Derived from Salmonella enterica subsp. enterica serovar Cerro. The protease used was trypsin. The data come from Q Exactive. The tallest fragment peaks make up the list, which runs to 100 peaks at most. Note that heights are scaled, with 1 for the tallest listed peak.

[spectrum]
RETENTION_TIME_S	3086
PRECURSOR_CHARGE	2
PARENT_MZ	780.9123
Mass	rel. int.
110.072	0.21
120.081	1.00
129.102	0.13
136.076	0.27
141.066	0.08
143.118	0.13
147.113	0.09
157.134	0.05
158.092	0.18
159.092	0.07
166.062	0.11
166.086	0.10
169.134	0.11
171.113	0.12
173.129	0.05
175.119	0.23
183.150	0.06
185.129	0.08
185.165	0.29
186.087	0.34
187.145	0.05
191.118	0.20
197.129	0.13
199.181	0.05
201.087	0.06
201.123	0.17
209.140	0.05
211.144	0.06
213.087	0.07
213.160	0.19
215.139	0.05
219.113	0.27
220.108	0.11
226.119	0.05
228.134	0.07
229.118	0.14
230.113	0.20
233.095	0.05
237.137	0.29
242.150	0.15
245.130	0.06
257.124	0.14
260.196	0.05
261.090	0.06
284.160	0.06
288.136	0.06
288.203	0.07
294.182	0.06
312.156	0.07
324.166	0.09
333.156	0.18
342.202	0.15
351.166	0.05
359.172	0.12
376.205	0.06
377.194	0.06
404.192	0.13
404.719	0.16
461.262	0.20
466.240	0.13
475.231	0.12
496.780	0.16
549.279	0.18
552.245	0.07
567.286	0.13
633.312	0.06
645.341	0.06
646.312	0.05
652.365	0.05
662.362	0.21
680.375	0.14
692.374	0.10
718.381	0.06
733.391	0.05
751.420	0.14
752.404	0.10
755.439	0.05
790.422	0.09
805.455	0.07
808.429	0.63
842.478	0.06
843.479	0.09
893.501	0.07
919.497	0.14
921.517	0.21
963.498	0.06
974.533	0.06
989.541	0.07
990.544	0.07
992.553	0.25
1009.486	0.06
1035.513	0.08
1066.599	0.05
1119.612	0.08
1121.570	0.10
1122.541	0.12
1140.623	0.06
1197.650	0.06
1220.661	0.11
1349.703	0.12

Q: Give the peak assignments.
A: 166.09 = y1 | 351.17 = y3 | 237.14 = b2 | 324.17 = b3 | 466.24 = b5 | 567.29 = b6 | 680.38 = b7 | 376.21 = b8²⁺ | 808.43 = b9 | 404.72 = b9²⁺ | 921.52 = b10 | 461.26 = b10²⁺ | 992.55 = b11 | 496.78 = b11²⁺ | 219.11 = y2-H2O | 333.16 = y3-H2O | 404.19 = y4-H2O | 552.25 = y5-NH3 | 377.19 = b4-H2O | 549.28 = b6-H2O | 662.36 = b7-H2O | 733.39 = b8-H2O | 790.42 = b9-H2O | 974.53 = b11-H2O | 209.14 = a2 | 230.11 = internal SAA | 242.15 = internal IAG | 257.12 = internal ANA | 110.07 = immonium H | 120.08 = immonium F

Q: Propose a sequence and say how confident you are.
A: VHSAATIAGIAFANAF (confidence 99%)

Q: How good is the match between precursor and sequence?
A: Against the calculated m/z of 780.9121, the error is +0.3 ppm.

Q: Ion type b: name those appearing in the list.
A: b2, b3, b5, b6, b7, b8, b9, b10 and b11.